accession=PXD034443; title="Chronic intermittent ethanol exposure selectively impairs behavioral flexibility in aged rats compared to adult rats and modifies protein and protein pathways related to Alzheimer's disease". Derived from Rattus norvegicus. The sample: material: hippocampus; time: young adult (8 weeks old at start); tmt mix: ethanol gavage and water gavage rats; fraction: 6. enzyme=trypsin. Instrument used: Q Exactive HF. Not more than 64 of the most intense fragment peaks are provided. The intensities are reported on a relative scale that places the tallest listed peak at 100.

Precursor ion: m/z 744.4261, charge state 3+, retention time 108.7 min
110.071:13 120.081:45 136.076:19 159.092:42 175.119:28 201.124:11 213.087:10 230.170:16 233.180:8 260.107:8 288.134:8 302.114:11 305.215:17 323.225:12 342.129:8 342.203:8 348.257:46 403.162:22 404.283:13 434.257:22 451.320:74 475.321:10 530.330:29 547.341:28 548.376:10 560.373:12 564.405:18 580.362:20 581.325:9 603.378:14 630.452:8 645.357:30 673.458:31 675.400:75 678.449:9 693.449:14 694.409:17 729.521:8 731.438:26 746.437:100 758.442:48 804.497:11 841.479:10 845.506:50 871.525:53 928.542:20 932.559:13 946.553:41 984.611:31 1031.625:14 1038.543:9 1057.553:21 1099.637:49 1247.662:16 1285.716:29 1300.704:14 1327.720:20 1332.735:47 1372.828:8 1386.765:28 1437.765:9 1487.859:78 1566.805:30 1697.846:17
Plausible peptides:
1. [TMTpro]-ELQAVTWDILLDIIER 0.99
Modifications: a TMTpro tag on the N-terminus; Monoisotopic mass: 2230.2534 Da; Precursor error: +1.4 ppm; Intensity explained: 51%; Bond coverage: 13 of 15; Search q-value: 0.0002; Protein's organism: Rattus norvegicus; Observed mass: 2230.256 Da; Order taken from the database: I13-E15
Peak identities:
- y1, 175.12
- y4, 530.33
- y5, 645.36
- y6, 758.44
- y7, 871.53
- y8, 984.61
- y9, 1099.64
- y10, 1285.72
- y11, 1386.77
- b1, 434.26
- b2, 547.34
- b3, 675.40
- b4, 746.44
- b5, 845.51
- b6, 946.55
- b8, 1247.66
- b6-H2O, 928.54
- internal VT, 201.12
- internal TW, 288.13
- internal WD, 302.11
- internal DIL, 342.20
- internal TWD, 403.16
- immonium W, 159.09
- whole tag, 305.22